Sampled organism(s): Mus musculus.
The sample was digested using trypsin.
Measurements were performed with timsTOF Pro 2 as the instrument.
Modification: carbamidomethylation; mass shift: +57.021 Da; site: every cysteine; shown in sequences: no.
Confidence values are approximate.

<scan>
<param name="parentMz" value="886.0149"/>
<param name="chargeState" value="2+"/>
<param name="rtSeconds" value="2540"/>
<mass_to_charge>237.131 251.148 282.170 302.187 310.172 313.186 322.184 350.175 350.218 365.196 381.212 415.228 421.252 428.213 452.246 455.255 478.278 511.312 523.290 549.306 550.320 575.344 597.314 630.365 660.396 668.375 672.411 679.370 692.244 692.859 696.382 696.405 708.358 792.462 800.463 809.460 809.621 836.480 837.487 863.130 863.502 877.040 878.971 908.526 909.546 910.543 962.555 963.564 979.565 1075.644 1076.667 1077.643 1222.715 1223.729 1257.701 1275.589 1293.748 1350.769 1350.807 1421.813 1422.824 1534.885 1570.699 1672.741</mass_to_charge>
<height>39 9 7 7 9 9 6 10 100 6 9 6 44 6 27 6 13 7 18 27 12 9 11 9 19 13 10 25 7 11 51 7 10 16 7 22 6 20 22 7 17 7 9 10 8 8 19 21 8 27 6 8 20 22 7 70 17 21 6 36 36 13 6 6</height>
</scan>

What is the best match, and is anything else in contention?
  VHIAGAFIVALGVAAAYK [0.99]

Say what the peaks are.
m/z 237.13: b2
m/z 251.15: int(HI)
m/z 310.17: y2
m/z 313.19: int(IAGA)
m/z 322.18: int(HIA)
m/z 350.22: b3
m/z 381.21: y3
m/z 421.25: b4
m/z 452.25: y4
m/z 478.28: b5
m/z 523.29: y5
m/z 549.31: b6
m/z 575.34: b12 2+
m/z 660.40: b14 2+
m/z 679.37: y7
m/z 696.38: b7
m/z 792.46: y8
m/z 809.46: b8
m/z 836.48: y17 2+
m/z 863.50: y9
m/z 908.53: b9
m/z 962.56: y10
m/z 963.56: y10 isotope
m/z 979.57: b10
m/z 1075.64: y11
m/z 1222.72: y12
m/z 1223.73: y12 isotope
m/z 1293.75: y13
m/z 1350.77: y14
m/z 1421.81: y15
m/z 1422.82: y15 isotope
m/z 1534.89: y16

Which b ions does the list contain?
b2, b3, b4, b5, b6, b7, b8, b9, b10, b12 and b14.

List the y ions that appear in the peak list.
y2, y3, y4, y5, y7, y8, y9, y10, y11, y12, y13, y14, y15, y16 and y17.

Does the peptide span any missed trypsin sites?
Zero.